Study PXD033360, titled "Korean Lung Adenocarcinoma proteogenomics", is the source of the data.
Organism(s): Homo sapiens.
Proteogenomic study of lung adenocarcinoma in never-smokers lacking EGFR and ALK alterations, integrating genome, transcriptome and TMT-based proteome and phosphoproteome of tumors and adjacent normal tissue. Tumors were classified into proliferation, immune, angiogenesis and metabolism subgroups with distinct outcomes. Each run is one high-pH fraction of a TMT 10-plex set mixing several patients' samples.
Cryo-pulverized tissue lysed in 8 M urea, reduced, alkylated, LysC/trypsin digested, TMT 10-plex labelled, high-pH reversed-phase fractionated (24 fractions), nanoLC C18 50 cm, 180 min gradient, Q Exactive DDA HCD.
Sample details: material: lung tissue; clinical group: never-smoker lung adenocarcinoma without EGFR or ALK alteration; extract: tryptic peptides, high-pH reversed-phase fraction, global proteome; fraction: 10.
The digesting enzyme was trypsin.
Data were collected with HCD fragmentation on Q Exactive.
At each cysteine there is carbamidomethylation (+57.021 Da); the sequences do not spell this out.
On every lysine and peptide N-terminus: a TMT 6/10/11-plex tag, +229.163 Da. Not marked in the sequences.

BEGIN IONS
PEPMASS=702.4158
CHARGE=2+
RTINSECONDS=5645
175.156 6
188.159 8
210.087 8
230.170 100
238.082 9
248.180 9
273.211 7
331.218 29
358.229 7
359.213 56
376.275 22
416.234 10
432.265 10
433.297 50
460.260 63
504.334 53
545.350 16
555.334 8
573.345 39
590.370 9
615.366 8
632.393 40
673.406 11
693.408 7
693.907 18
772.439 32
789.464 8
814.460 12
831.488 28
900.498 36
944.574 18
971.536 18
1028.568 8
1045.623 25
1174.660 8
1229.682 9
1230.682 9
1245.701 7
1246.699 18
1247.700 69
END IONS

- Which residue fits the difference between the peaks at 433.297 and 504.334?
  Peak-to-peak difference 71.037; matches alanine (A), residue mass 71.037.

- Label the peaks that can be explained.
  cleaved tag 230.170
a1 331.218
b1 359.213
y1 376.275
a2 432.265
y2 433.297
b2 460.260
y3 504.334
a3 545.350
b3-H2O 555.334
b3 573.345
y4-NH3 615.366
y4 632.393
prec-H2O^2 693.408
prec-NH3^2 693.907
b5 772.439
y6-NH3 814.460
y6 831.488
b6 900.498
y7 944.574
b7 971.536
y8 1045.623

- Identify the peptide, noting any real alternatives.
  ETLQAQAGK (prob. 0.99)